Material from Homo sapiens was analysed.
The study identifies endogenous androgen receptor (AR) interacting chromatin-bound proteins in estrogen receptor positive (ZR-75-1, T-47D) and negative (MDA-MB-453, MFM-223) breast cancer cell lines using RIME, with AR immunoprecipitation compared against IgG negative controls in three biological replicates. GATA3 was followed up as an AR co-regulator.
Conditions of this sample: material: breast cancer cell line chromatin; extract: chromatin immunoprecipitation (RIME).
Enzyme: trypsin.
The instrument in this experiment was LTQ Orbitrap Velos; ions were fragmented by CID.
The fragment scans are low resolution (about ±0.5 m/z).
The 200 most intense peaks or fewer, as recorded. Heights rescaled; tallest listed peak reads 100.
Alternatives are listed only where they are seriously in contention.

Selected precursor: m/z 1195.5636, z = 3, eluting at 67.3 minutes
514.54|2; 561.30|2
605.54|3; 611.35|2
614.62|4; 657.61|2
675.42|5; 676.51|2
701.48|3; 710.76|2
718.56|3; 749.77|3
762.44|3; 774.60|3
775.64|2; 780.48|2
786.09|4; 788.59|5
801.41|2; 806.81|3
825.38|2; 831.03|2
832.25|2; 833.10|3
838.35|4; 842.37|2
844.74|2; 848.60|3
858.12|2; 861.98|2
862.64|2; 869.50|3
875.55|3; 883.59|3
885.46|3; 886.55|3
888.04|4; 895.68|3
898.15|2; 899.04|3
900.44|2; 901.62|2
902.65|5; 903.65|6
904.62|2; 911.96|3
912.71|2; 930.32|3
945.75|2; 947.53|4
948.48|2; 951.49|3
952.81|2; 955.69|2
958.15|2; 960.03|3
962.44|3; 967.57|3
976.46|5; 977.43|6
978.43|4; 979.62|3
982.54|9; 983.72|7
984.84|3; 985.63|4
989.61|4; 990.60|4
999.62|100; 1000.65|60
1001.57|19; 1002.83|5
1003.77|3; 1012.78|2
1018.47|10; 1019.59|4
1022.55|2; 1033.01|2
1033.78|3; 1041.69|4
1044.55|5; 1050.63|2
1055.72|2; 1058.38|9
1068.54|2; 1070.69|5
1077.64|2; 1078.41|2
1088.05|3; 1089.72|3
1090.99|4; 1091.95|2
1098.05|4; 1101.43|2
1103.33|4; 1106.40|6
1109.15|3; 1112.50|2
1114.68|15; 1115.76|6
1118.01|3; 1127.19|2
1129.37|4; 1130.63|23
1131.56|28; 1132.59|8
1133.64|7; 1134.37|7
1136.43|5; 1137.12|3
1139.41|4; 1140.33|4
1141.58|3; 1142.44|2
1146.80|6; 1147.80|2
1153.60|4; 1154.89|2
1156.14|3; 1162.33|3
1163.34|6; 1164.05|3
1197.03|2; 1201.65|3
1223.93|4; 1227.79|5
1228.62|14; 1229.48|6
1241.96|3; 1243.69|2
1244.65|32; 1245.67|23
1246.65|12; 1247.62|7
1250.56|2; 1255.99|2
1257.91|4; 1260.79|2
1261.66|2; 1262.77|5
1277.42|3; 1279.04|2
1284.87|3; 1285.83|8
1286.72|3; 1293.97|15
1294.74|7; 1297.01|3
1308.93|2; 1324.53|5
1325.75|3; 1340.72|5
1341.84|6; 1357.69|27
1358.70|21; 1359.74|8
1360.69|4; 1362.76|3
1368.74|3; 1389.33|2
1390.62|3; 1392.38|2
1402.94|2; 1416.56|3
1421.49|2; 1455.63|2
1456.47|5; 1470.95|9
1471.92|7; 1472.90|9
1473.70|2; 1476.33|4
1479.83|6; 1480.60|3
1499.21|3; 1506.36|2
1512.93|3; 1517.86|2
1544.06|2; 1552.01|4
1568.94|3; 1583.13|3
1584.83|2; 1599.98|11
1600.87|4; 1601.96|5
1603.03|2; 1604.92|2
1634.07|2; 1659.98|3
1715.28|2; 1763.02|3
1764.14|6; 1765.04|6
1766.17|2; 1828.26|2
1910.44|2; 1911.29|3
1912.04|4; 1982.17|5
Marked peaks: [(561.30, "y(4)"), (675.42, "y(5) +N"), (999.62, "y(8) +PNL"), (1130.63, "y(9) +M"), (1244.65, "y(10) +N"), (1357.69, "y(11) +L"), (1470.95, "y(12) +I"), (1599.98, "y(13) +E"), (1763.02, "y(14) +Y"), (1018.47, "b(9)"), (1517.86, "b(13)"), (1604.92, "b(14) +S"), (1058.38, "b(18)^2+"), (1114.68, "b(19)^2+ +I"), (1293.97, "b(22)^2+ +LNM"), (676.51, "y(5) 13C"), (1000.65, "y(8) 13C"), (1019.59, "b(9) 13C"), (1245.67, "y(10) 13C"), (1358.70, "y(11) 13C"), (1471.92, "y(12) 13C"), (1600.87, "y(13) 13C")]
Interpretation: ADAQQNKFN[+0.9840]KDQQSAFYEILNMPNLNEEQR, possible; alternatively ADAQQN[+0.9840]KFNKDQQSAFYEILNMPNLNEEQR, unlikely; alternatively ADAQQNKFNKDQQ[+0.9840]SAFYEILNMPNLNEEQR, unlikely; alternatively ADAQQNKFNKDQ[+0.9840]QSAFYEILNMPNLNEEQR, unlikely
Precursor neutral mass: 3583.669 Da